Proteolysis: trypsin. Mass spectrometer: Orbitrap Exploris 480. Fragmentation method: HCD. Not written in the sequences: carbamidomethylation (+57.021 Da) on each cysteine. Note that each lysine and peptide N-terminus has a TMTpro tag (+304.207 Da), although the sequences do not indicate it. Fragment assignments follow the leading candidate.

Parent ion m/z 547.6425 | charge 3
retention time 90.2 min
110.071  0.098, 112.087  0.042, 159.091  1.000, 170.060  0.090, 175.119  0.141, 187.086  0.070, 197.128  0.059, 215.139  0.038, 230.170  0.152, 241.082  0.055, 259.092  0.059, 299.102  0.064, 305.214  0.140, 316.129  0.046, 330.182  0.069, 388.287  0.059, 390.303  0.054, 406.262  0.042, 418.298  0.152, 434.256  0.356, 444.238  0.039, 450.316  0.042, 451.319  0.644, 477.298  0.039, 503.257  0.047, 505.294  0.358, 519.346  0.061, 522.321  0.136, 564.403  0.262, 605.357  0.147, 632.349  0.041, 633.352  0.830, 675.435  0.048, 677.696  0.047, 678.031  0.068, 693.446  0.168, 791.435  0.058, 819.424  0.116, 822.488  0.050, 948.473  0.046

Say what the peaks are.
- y1 +K, 451.319
- y2 +L, 564.403
- y3 +E, 693.446
- y4 +E, 822.488
- b1 +E, 434.256
- b2 +A, 505.294
- b3 +Q, 633.352
- b4 +W, 819.424
- b5 +E, 948.473
- y3-H2O, 675.435
- a1, 406.262
- a2, 477.298
- a3, 605.357
- a4, 791.435
- internal EE-H2O, 241.082
- internal EE, 259.092
- internal WE, 316.129
- Imm-W, 159.091
- cleaved tag, 305.214

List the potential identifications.
EAQWEELK
Reliability: high